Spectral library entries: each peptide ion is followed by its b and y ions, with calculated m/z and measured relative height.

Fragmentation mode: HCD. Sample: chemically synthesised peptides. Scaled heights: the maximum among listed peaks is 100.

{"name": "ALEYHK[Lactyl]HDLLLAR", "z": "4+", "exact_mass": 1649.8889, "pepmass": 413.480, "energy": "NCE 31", "mass": [175.119,180.124,185.128,236.666,246.156,293.208,314.171,350.721,356.170,359.240,392.228,407.708,419.251,446.582,472.324,476.238,489.597,519.309,527.291,533.751,585.408,587.838,590.293,646.835,669.370,700.435,733.891,814.409,837.494,1037.610,1179.579], "i": [53,2,35,1,65,2,15,5,11,100,4,90,6,8,48,18,4,18,28,46,30,37,16,7,17,22,14,40,8,1,2], "label": ["y1+","y3++","b2+","y4++","y2+","y5++","b3+","y6++","b8+++","y3+","y9+++","b6++","y7++","y10+++","y4+","b7++","y11+++","y8++","y12+++","b8++","y5+","y9++","b9++","b10++","y10++","y6+","y11++","b6+","y7+","y8+","b9+"]}

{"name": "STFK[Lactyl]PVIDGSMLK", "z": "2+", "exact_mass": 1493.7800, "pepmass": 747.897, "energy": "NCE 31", "mass": [147.113,189.087,260.197,336.155,382.205,391.237,423.242,478.269,480.265,535.291,536.271,580.323,618.302,650.318,704.381,763.402,862.470,959.523,1017.525,1159.639,1235.598,1306.708], "i": [21,7,3,4,3,4,17,11,7,20,12,11,3,9,2,11,6,100,2,10,1,1], "label": ["y1+","b2+","y2+","b3+","y7++","y3+","b7++","y4+","y9++","y5+","b4+","y10++","b11++","y6+","y12++","y7+","y8+","y9+","b9+","y10+","b11+","y11+"]}

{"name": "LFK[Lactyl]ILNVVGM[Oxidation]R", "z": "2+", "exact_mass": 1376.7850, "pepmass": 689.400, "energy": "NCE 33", "mass": [175.119,261.160,322.154,379.176,461.276,478.244,574.360,577.313,691.356,804.440,917.524,1117.640], "i": [53,16,5,24,100,24,9,12,31,76,70,24], "label": ["y1+","b2+","y2+","y3+","b3+","y4+","b4+","y5+","y6+","y7+","y8+","y9+"]}

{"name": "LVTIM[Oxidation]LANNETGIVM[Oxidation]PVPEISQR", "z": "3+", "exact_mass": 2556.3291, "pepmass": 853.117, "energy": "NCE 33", "mass": [175.119,213.160,303.178,314.207,365.198,390.210,503.294,632.336,687.411,729.389,925.510,986.534,1072.546,1171.614,1273.646], "i": [43,14,4,8,11,10,13,4,7,78,100,11,22,15,6], "label": ["y1+","b2+","y2+","b3+","y6++","y3+","y4+","y5+","b6+","y6+","y8+","b9+","y9+","y10+","b12+"]}

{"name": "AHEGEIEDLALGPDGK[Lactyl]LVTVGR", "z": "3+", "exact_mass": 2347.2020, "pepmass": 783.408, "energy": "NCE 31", "mass": [175.119,198.087,209.103,232.140,262.609,319.151,331.209,338.146,383.672,395.167,422.766,432.257,441.185,497.727,524.210,531.325,533.246,557.317,585.828,618.299,637.294,642.370,644.409,666.825,724.339,734.430,844.525,852.907,881.364,901.547,909.449,977.528,994.448,1009.507,1016.573,1065.485,1113.626,1170.648,1178.569,1235.590,1283.732,1332.643,1354.769,1504.691], "i": [50,3,12,64,2,1,27,5,5,10,2,73,19,5,23,66,7,66,35,5,25,12,42,4,1,6,1,2,77,54,6,2,43,1,18,79,100,49,16,14,17,1,1,2], "label": ["y1+","b4++","b2+","y2+","b5++","b6++","y3+","b3+","b7++","b4+","y7++","y4+","b8++","b9++","b5+","y5+","b10++","y10++","y11++","b12++","b6+","y12++","y6+","b13++","b14++","y14++","y7+","b16++","b8+","y8+","b17++","y18++","b9+","b19++","y9+","b10+","y10+","y11+","b11+","b12+","y12+","b13+","y13+","b15+"]}

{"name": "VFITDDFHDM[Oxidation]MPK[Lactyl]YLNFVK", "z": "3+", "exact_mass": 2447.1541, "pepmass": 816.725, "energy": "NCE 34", "mass": [147.113,197.128,246.181,247.144,393.250,507.293,620.377,783.440,1080.609,1101.997,1473.712], "i": [65,18,19,100,17,18,23,12,29,25,10], "label": ["y1+","y3++","y2+","b2+","y3+","y4+","y5+","y6+","y8+","b17++","y11+"]}

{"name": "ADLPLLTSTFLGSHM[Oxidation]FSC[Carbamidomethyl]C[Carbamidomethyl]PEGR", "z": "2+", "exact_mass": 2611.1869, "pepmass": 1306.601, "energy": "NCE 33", "mass": [175.119,232.140,300.155,397.208,458.236,510.292,1077.986], "i": [39,38,47,100,57,61,29], "label": ["y1+","y2+","b3+","b4+","y4+","b5+","b19++"]}

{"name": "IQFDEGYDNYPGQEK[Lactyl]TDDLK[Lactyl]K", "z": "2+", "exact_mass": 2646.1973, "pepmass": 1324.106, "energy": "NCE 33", "mass": [147.113,242.150,347.229,460.313,575.340,690.367,791.415,991.531,1120.573,1305.653,1402.706,1565.769], "i": [10,30,23,12,14,13,20,12,12,14,100,10], "label": ["y1+","b2+","y2+","y3+","y4+","y5+","y6+","y7+","y8+","y10+","y11+","y12+"]}

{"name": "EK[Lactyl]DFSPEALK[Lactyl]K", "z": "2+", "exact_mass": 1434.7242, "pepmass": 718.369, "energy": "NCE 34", "mass": [147.113,330.166,347.229,379.226,422.742,445.193,460.313,496.277,531.350,592.261,645.317,660.393,679.293,757.445,844.477,991.546,1106.573], "i": [15,23,55,8,3,11,24,1,27,2,2,7,2,100,49,24,49], "label": ["y1+","b2+","y2+","y6++","y7++","b3+","y3+","y8++","y4+","b4+","b10++","y5+","b5+","y6+","y7+","y8+","y9+"]}

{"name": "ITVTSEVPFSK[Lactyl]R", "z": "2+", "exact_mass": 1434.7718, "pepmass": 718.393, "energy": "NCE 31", "mass": [175.119,215.139,314.207,375.235,403.232,415.255,462.267,502.287,511.269,561.793,609.336,611.327,631.330,631.337,706.388,730.398,805.457,827.451,934.499,1021.531,1061.551,1122.579,1221.647,1322.695], "i": [10,23,2,3,2,7,3,1,1,1,2,2,4,4,100,1,25,1,14,29,1,38,15,5], "label": ["y1+","b2+","b3+","y2+","y6++","b4+","y3+","b5+","y8++","y9++","y4+","y10++","b6+","b11++","y5+","b7+","y6+","b8+","y7+","y8+","b10+","y9+","y10+","y11+"]}

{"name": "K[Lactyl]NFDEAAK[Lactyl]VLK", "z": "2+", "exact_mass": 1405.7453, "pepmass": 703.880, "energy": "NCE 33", "mass": [147.113,260.197,315.166,359.265,462.235,559.381,577.262,630.419,701.456,830.498,848.378,945.525,1092.594,1147.563,1206.636], "i": [40,28,74,26,24,27,5,41,100,28,12,48,73,3,54], "label": ["y1+","y2+","b2+","y3+","b3+","y4+","b4+","y5+","y6+","y7+","b7+","y8+","y9+","b9+","y10+"]}

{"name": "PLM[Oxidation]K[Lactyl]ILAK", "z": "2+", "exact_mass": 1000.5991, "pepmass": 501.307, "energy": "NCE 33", "mass": [147.113,211.144,218.150,279.651,331.234,336.193,358.180,396.238,428.254,444.318,452.780,558.296,644.434,671.380,784.464,791.470,855.501,904.554], "i": [82,56,74,10,42,3,37,3,3,27,20,70,49,67,26,100,8,65], "label": ["y1+","b2+","y2+","b4++","y3+","b5++","b3+","y6++","b7++","y4+","y7++","b4+","y5+","b5+","b6+","y6+","b7+","y7+"]}